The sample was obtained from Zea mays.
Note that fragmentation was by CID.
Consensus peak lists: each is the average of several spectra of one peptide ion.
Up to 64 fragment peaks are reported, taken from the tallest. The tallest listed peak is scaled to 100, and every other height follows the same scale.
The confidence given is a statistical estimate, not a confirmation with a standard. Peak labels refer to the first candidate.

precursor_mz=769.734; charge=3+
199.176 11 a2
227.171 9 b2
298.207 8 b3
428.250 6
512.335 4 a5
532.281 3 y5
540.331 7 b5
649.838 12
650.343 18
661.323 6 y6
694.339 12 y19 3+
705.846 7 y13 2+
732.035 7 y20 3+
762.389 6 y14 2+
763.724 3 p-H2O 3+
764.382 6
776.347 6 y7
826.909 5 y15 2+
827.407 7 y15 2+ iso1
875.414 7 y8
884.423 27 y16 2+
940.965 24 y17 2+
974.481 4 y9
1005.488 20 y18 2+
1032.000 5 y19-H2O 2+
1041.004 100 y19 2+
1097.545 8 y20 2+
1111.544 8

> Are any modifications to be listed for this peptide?
Yes. Mods: deamidation on N6.

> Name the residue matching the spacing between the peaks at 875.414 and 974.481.
The two peaks differ by 99.067; this matches valine (V), residue mass 99.068.

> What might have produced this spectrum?
LIAELN[+0.9840]EILAHDVVDEAGAWK (firm, 99%)